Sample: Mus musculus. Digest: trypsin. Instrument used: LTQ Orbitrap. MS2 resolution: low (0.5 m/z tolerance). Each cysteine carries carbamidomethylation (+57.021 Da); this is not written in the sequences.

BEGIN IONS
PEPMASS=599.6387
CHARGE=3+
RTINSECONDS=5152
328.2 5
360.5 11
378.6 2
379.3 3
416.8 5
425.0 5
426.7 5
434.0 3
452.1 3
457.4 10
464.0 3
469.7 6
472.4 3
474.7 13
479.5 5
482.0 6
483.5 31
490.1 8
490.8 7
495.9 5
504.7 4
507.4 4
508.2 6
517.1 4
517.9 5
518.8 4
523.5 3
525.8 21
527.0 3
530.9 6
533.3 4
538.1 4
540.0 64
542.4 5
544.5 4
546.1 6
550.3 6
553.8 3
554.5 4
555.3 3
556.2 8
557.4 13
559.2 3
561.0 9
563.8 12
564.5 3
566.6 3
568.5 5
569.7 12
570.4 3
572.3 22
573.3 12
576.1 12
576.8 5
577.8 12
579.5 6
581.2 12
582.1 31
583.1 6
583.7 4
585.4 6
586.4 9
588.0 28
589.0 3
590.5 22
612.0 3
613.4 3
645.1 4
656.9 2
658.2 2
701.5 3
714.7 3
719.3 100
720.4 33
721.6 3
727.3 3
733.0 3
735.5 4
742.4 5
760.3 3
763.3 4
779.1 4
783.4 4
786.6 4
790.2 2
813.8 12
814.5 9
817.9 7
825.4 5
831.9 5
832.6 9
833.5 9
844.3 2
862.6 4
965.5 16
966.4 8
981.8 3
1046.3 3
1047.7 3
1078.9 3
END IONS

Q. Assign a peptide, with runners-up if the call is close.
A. VAEAHVPNFIFDEFR[Label:13C(6)] - 99%

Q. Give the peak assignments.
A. 328.2 -> y2 +FR[Label:13C(6)]; 457.4 -> y3 +E; 572.3 -> y4 +D; 719.3 -> y5 +F; 832.6 -> y6 +I; 813.8 -> y13 2+; 508.2 -> b5; 965.5 -> b9; 483.5 -> b9 2+; 540.0 -> b10 2+ +I; 474.7 -> b9-NH3 2+ or b9-H2O 2+; 490.1 -> y7 2+ or b5-H2O; 720.4 -> y5 13C; 966.4 -> b9 13C

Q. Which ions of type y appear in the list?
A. y2, y3, y4, y5, y6 and y13.

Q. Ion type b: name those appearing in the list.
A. b5, b9 and b10.